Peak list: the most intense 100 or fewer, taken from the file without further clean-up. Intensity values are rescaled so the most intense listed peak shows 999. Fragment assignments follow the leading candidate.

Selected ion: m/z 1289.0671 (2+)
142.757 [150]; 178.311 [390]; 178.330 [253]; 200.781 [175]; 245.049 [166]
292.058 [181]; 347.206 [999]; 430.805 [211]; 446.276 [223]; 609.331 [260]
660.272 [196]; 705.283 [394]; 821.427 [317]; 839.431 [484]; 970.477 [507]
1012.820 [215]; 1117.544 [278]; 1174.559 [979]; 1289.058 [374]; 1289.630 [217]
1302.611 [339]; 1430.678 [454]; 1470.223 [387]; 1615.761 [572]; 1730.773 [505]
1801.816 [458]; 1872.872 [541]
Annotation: [(347.21, "y3 +ATR"), (446.28, "y4 +V"), (609.33, "y5 +Y"), (839.43, "y7 +TE"), (970.48, "y8 +M"), (1117.54, "y9 +F"), (1174.56, "y10 +G"), (1302.61, "y11 +Q"), (1430.68, "y12 +Q"), (1615.76, "y14 +GQ"), (1730.77, "y15 +D"), (1801.82, "y16 +A"), (1872.87, "y17 +A"), (705.28, "b7"), (821.43, "y7-H2O")]
Possible sequences:
1. GFDQDAAAADGQQQGFMTEYVATR, probability 99%
Modified residues: none; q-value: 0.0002; Observed mass: 2576.120 Da

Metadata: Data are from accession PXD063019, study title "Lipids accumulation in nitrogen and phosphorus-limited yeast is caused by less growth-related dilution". Species in the dataset: Yarrowia lipolytica and Rhodotorula toruloides. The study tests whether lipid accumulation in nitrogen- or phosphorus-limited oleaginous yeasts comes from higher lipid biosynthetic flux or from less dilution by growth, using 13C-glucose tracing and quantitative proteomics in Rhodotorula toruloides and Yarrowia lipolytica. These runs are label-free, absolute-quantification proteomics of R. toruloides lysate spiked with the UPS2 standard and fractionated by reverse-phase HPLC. The sample: strain: IFO0880; material: cells; method: label-free data-dependent acquisition, Orbitrap Fusion Lumos. Digestion protease: trypsin. Fragmented by HCD.